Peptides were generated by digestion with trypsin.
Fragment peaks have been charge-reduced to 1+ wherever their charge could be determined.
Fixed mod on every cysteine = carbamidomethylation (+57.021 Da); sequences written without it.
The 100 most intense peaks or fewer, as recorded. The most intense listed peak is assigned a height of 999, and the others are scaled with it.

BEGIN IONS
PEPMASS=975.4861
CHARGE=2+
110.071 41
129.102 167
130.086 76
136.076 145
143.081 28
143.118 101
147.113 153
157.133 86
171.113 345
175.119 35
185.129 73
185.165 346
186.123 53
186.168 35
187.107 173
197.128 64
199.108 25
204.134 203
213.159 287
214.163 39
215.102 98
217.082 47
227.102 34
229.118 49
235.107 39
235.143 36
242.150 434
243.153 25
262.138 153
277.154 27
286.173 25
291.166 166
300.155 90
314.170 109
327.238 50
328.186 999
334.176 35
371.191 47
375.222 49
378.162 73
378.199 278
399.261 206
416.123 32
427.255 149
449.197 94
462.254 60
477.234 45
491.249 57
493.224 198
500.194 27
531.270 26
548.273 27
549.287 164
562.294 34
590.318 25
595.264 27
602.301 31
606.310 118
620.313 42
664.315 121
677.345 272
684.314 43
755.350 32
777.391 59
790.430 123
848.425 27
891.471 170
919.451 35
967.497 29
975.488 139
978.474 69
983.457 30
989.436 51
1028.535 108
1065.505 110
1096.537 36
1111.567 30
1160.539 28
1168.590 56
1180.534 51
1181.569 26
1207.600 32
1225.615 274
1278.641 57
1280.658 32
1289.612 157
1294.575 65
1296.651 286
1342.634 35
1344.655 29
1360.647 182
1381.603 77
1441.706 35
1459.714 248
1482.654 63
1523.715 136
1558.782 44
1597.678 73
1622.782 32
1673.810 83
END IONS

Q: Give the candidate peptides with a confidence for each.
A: IVDVYAGGM(+15.99)HTIALDSSGK (almost certain, 99%)

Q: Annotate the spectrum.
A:
110.071  Imm-H
129.102  y1-H2O
130.086  y1-NH3
136.076  Imm-Y
147.113  y1
157.133  int IA-CO
185.129  int IA
185.165  a2
186.123  y2-H2O
186.168  a2+i
187.107  y2-NH3
204.134  y2
213.159  b2
214.163  b2+i
215.102  int VD
229.118  int LD
235.107  int YA
291.166  y3
300.155  int ALD
314.170  int VDV
328.186  b3
334.176  int VYA
378.162  int DVY
378.199  y4
399.261  a4
427.255  b4
477.234  int VDVY
493.224  y5
590.318  b5
606.310  y6
677.345  y7
790.430  y8
891.471  y9
975.488  parent(2+)
1028.535  y10
1096.537  b11-CH4SO
1111.567  y11-CH4SO
1160.539  b11
1168.590  y12-CH4SO
1225.615  y13-CH4SO
1280.658  b13-CH4SO
1289.612  y13
1296.651  y14-CH4SO
1342.634  y14-H2O
1344.655  b13
1360.647  y14
1459.714  y15-CH4SO
1523.715  y15
1558.782  y16-CH4SO
1622.782  y16
1673.810  y17-CH4SO

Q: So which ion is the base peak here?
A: The peak at m/z 328.186 is assigned to b3, which represents the first 3 residues (IVD), charge 1+.